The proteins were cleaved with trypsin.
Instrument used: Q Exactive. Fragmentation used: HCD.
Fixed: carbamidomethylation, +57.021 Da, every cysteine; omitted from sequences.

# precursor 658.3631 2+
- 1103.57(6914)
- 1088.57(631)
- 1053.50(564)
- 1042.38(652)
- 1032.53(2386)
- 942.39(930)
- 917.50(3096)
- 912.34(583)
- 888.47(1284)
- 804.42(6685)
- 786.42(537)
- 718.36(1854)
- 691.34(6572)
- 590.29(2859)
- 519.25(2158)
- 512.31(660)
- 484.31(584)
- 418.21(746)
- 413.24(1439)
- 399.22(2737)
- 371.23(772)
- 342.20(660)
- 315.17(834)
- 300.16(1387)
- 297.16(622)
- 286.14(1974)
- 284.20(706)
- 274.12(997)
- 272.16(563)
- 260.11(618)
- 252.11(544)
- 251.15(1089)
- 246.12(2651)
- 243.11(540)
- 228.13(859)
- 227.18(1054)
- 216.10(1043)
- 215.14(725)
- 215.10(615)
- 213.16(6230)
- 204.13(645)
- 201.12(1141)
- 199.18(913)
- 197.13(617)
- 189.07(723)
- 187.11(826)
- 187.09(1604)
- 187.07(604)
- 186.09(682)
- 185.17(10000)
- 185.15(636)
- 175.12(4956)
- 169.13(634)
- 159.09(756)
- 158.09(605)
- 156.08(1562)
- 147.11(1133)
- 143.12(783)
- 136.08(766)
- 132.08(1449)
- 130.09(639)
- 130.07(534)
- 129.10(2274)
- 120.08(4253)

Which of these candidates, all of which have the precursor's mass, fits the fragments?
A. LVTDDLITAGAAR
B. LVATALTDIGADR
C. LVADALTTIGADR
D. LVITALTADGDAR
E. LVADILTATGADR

(E)
Match counts for b and y ions: 3 for A, 6 for B, 8 for C, 4 for D and 13 for E.

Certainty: 99%
Labelled peaks:
158.09 → y1-17
175.12 → y1
185.17 → a2
187.07 → AD internal
197.13 → LT-18 internal
199.18 → IL-28 internal
213.16 → b2
215.14 → LT internal
227.18 → IL internal
284.20 → b3
286.14 → VAD internal
300.16 → ADI internal
342.20 → DIL internal
371.23 → a4
399.22 → b4
413.24 → ADIL internal
418.21 → y4
484.31 → a5
512.31 → b5
519.25 → y5
590.29 → y6
691.34 → y7
804.42 → y8
917.50 → y9
1032.53 → y10
1103.57 → y11